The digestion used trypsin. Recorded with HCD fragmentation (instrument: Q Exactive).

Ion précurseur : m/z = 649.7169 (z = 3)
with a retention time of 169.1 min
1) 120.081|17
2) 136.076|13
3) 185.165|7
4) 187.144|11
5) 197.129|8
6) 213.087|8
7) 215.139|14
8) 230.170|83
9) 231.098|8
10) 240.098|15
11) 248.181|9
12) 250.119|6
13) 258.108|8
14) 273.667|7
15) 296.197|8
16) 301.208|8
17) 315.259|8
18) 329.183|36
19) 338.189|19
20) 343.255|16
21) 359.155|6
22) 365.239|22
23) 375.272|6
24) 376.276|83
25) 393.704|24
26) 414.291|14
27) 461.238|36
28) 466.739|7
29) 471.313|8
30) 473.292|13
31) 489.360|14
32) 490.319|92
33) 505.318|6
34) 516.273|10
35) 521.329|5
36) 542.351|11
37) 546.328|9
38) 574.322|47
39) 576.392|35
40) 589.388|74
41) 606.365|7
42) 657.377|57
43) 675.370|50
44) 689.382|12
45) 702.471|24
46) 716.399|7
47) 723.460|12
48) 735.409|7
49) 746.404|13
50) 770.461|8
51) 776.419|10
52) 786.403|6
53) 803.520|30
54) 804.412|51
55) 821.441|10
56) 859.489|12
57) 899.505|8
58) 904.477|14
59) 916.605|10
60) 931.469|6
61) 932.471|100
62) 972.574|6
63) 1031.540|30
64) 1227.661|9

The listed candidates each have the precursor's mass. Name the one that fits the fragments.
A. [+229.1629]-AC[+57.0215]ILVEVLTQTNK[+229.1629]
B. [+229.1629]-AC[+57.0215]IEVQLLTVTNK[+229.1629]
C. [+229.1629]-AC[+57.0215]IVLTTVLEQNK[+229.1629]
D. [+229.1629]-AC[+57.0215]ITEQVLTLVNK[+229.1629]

Best fit: D
The b and y ion matches total 5 for A, 5 for B, 5 for C and 13 for D.

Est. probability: 99%
What each peak is: 376.276 y1, 490.319 y2, 589.388 y3, 702.471 y4, 803.520 y5, 916.605 y6, 301.208 b1, 461.238 b2, 574.322 b3, 675.370 b4, 804.412 b5, 932.471 b6, 1031.540 b7, 473.292 y2-NH3, 786.403 b5-H2O, 1227.661 b9-H2O, 546.328 a3, 776.419 a5, 904.477 a6, 187.144 int IT-CO, 197.129 int IT-H2O, 213.087 int TE-H2O, 215.139 int IT, 231.098 int TE, 240.098 int EQ-H2O, 258.108 int EQ, 359.155 int TEQ, 230.170 whole tag